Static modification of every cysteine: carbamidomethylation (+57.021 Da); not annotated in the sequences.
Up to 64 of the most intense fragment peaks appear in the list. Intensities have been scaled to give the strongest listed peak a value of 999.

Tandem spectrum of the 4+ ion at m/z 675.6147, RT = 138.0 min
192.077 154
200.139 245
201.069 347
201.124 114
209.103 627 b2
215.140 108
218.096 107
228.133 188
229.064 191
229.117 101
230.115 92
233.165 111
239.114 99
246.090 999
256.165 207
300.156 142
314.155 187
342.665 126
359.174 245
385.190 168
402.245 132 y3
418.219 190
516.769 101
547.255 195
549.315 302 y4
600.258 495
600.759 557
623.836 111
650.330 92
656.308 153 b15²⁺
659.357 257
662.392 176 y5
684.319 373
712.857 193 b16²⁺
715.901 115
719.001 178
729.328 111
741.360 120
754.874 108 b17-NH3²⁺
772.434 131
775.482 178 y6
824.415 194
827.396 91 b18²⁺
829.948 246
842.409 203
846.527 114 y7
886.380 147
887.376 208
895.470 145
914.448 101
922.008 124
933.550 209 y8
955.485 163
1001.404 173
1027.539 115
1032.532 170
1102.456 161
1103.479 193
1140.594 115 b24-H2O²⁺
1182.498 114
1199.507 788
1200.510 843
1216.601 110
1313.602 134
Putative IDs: {"AHPGALNVGHAGN[Deamidated]GGLTQLSALLFLNR": 0.60, "AHPGALN[Deamidated]VGHAGNGGLTQLSALLFLNR": 0.25, "something else": 0.15}
Too few site-determining ions to place the modification firmly.
Protein: Extra-cytoplasmic solute receptor (bug, Q1LCR2)

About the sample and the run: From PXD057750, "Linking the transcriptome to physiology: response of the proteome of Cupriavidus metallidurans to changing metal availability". The sample was taken from Cupriavidus metallidurans CH34. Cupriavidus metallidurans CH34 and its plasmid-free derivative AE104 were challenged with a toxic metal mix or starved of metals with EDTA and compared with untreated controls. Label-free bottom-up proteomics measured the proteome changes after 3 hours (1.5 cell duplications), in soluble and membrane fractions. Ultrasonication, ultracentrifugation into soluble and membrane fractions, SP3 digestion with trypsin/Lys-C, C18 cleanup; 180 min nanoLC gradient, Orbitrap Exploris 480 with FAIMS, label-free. The proteins underwent trypsin digestion. Instrument = Orbitrap Exploris 480; fragmentation = HCD.